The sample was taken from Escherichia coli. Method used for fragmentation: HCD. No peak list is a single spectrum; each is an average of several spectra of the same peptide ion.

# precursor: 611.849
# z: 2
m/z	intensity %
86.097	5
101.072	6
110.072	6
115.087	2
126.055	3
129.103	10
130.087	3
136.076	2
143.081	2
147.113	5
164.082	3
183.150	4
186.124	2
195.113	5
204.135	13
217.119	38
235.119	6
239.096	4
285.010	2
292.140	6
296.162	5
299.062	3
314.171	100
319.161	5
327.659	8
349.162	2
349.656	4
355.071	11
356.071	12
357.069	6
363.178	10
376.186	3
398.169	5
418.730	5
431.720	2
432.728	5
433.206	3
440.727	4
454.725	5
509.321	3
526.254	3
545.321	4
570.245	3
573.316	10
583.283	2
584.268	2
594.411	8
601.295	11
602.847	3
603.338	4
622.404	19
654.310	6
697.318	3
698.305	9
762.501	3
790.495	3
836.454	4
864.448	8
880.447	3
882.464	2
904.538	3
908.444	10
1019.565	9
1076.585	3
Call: RLAPALPANDGK, 99%
Modified residues: none
Calculated mass: 1221.6830 Da
Explained intensity: 29%
From protein: Uncharacterized protein YneG (yneG, P76148)
Location: 49-60
Organism: Escherichia coli
Explained peaks: 622.40: b6; 204.14: y2; 601.30: y6; 129.10: y1-H2O; 1019.57: b10; 594.41: a6; 86.10: immonium L/I; 147.11: y1; 432.73: y9-H2O²⁺; 398.17: internal PAND; 319.16: y3; 603.34: precursor-NH3²⁺; 790.50: b8; 509.32: b5; 130.09: y1-NH3; 904.54: b9; 433.21: y4; 1076.59: b11; 602.85: precursor-H2O²⁺; 762.50: a8; 186.12: y2-H2O; 584.27: y6-NH3; 882.46: y9; 583.28: y6-H2O